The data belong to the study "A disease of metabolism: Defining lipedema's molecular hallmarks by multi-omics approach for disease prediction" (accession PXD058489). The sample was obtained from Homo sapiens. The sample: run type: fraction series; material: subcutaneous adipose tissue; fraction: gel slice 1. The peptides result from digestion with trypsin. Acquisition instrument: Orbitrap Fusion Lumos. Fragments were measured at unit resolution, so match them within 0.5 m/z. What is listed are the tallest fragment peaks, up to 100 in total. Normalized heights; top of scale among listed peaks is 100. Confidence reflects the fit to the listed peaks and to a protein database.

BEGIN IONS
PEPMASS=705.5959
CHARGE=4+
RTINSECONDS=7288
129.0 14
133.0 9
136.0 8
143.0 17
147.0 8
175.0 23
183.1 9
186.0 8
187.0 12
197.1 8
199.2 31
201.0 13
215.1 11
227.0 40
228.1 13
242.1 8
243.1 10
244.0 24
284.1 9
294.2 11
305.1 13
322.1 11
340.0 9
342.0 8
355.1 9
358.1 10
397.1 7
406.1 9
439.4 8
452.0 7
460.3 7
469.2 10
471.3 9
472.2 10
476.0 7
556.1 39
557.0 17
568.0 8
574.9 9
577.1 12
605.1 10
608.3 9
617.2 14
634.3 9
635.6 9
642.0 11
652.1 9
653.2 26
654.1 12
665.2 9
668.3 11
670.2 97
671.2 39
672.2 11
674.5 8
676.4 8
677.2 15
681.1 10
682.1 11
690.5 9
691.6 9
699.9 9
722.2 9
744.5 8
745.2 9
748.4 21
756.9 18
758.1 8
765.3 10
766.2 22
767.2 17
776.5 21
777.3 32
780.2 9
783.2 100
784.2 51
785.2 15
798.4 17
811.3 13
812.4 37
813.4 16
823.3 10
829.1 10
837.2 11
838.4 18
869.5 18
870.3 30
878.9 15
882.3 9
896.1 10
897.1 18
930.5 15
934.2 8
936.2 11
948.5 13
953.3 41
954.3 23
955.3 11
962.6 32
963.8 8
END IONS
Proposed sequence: LLLQHAM[Oxidation]EHGSFDGADQGLLNSFFR
Conf.: 99%
PTMs: oxidation on M7
Elemental formula: C125H187N35O38S
Monoisotopic mass: 2818.3497 Da
Source protein: Glycogenin-2 (GYG2, O15488)
Location: 181-205
Organism: Homo sapiens
Observed mass: 2818.354 Da
Residues the ladder does not order: Q4-A6, E8-G10, S11-D13
Peak annotations:
783.2  y6
670.2  y5
784.2  y6 isotope
953.3  y8
227.0  b2
556.1  y4
671.2  y5 isotope
812.4  b15^2+
962.6  b18^2+
777.3  b14^2+
199.2  a2
870.3  b16^2+
653.2  y5-17
175.0  y1
954.3  y8 isotope
766.2  y6-17
748.4  b13^2+
557.0  y4 isotope
654.1  y5-17 isotope
322.1  y2 or b3-18
837.2  y15^2+
765.3  y6-18
823.3  b7
469.2  y3
340.0  b3
652.1  y5-18
676.4  b6
452.0  y3-17